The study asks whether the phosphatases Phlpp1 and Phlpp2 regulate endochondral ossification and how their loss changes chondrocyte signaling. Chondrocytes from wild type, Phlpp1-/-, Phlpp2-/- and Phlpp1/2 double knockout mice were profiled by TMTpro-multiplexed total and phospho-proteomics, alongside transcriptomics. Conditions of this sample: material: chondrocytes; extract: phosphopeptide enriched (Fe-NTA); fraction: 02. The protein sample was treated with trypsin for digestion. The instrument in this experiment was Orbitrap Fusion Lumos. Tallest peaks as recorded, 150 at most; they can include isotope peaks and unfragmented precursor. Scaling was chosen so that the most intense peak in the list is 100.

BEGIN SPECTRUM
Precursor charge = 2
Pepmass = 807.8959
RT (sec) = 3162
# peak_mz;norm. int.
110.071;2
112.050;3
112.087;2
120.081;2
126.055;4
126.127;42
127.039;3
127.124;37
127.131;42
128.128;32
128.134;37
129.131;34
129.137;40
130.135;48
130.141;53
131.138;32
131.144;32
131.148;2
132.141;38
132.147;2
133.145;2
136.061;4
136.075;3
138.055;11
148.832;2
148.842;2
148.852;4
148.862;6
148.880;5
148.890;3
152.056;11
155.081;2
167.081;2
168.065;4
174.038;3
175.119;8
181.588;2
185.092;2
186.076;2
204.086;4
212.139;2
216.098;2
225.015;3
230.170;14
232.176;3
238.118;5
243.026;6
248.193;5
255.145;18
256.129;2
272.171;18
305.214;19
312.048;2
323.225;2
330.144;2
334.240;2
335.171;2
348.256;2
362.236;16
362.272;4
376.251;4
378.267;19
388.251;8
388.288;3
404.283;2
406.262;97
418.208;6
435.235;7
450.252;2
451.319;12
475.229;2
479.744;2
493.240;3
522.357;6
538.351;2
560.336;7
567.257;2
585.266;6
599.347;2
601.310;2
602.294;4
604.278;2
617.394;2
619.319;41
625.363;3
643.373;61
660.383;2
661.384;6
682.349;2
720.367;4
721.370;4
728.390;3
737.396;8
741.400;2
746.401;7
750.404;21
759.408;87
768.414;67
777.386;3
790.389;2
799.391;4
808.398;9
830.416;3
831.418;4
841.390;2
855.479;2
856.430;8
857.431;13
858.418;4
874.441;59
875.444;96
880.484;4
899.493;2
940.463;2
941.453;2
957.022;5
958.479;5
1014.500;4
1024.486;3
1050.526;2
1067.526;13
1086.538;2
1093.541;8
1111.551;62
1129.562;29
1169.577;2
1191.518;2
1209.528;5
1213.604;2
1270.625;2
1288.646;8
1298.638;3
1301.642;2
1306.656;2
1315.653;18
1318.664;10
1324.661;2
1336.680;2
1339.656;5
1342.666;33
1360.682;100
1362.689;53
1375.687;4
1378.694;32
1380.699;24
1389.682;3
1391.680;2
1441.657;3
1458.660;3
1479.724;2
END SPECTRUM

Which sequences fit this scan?
1. (tmtpro)-TPGT(ph)PGTPSYPR (prob. 0.99)

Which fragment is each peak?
{"112.087": "immonium R-NH3", "126.127": "tag reporter", "127.124": "tag reporter", "127.131": "tag reporter", "128.128": "tag reporter", "128.134": "tag reporter", "129.131": "tag reporter", "129.137": "tag reporter", "130.135": "tag reporter", "130.141": "tag reporter", "131.138": "tag reporter", "131.144": "tag reporter", "131.148": "tag reporter", "132.141": "tag reporter", "132.147": "tag reporter", "133.145": "tag reporter", "136.075": "immonium Y", "175.119": "y1+", "238.118": "internal-PGT-H2O", "255.145": "y2-NH3+", "256.129": "internal-PGT", "272.171": "y2+", "305.214": "cleaved tag", "378.267": "a1+", "406.262": "b1+", "418.208": "y3-NH3+", "435.235": "y3+", "560.336": "b3+", "601.310": "y5-H2O+", "602.294": "y5-NH3+", "619.319": "y5+", "643.373": "b4-H3PO4+", "720.367": "y6+", "777.386": "y7+", "856.430": "y8-H2O+", "874.441": "y8+", "1014.500": "y10-H3PO4+", "1111.551": "y11-H3PO4+", "1191.518": "y11-H2O+", "1209.528": "y11+"}

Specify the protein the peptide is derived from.
Microtubule-associated protein 2 (Map2, P20357), residues 1617 to 1628.